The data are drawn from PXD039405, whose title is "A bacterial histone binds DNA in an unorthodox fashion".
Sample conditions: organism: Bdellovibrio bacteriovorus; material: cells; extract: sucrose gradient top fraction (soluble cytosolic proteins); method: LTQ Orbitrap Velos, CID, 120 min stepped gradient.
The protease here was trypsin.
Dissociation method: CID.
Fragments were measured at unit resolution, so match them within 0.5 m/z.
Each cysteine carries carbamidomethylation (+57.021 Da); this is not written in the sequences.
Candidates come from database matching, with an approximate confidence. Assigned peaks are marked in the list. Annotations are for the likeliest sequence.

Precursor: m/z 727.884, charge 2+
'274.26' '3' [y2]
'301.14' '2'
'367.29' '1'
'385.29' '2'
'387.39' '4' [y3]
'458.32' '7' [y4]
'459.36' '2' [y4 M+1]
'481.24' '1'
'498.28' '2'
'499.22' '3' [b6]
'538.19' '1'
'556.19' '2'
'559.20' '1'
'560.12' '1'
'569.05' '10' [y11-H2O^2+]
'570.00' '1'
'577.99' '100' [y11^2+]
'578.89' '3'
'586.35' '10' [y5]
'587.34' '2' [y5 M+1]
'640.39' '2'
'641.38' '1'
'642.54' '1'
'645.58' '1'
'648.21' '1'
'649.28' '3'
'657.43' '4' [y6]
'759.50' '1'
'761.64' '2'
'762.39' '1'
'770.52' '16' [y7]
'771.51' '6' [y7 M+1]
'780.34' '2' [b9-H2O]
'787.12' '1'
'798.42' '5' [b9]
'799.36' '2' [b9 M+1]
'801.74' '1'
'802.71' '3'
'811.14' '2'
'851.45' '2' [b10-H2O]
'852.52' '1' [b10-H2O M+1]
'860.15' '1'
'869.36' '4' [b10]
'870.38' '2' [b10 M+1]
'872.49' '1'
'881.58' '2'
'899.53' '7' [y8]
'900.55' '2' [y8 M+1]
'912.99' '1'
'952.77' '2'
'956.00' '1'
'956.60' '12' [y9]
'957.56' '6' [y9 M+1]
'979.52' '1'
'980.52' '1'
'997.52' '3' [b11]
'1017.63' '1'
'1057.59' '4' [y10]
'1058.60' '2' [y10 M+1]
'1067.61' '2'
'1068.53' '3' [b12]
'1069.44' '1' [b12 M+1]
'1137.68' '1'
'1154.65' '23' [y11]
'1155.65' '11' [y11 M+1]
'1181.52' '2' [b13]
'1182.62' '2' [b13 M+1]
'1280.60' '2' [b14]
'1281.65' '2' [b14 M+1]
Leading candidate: GGGEPTGELAQALVR
Match probability: 50%
Other possibilities: GGGEPTGELAQAIVR [50%]